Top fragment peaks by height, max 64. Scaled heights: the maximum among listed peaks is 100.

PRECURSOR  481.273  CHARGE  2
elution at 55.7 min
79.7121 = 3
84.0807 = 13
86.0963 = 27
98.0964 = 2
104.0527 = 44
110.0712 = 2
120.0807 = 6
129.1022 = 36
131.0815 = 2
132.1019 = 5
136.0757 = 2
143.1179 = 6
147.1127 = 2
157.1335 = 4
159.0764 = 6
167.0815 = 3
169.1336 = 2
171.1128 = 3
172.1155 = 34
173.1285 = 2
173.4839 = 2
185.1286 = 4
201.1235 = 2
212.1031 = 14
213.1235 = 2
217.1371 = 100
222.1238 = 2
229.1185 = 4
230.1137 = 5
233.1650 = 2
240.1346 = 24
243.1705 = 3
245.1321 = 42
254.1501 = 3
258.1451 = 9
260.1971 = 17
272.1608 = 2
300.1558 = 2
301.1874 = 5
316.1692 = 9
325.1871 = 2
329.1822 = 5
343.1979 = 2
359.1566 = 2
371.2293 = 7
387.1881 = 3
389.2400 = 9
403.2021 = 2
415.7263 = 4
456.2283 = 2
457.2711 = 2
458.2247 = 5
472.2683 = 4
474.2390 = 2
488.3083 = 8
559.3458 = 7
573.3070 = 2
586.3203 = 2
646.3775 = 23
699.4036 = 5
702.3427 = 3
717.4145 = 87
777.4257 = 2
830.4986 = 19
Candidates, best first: {"MLASAVEKL": "99%"}
PTMs: none | Chemical formula: C42H76N10O13S | Theoretical neutral mass: 960.5314 Da | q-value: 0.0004 | Source protein: Inositol 1,4,5-trisphosphate-gated calcium channel ITPR3 (ITPR3, Q14573) | Neutral mass: 960.531 Da | Residues whose order the peaks leave open: none
Peak assignments: imm K-NH3 = 84.0807; imm L/I = 86.0963; imm M = 104.0527; AS-CO internal = 131.0815; y1 = 132.1019; AV-CO internal = 143.1179; LA-CO internal = 157.1335; AS internal = 159.0764; AV internal = 171.1128; LA internal = 185.1286; VE-CO internal = 201.1235; ASA-H2O internal = 212.1031; a2 = 217.1371; VE internal = 229.1185; ASA internal = 230.1137; EK-H2O internal = 240.1346; y2-NH3 = 243.1705; b2 = 245.1321; LAS-H2O internal = 254.1501; EK internal = 258.1451; y2 = 260.1971; LAS internal = 272.1608; AVE internal = 300.1558; b3 = 316.1692; ASAV internal = 329.1822; LASA internal = 343.1979; y3-H2O = 371.2293; SAVE internal = 387.1881; y3 = 389.2400; b4 = 403.2021; b8(2+) = 415.7263; b5-H2O = 456.2283; parent-H2O(2+) = 472.2683; b5 = 474.2390; y4 = 488.3083; y5 = 559.3458; b6 = 573.3070; y6 = 646.3775; y7-H2O = 699.4036; b7 = 702.3427; y7 = 717.4145; y8 = 830.4986

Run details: Source species: Homo sapiens. Sample details: run type: fraction series; strain: SK-N-MC expressing HLA-A*02:01; material: cells; health: Ewing sarcoma; treatment: interferon gamma; dose: 100 IU/mL; time: 24 h; extract: HLA class I peptides (bb7.2 immunoprecipitation); fraction: 10. The peptides were measured without protease digestion. Mass spectrometer Orbitrap Fusion, fragmentation HCD.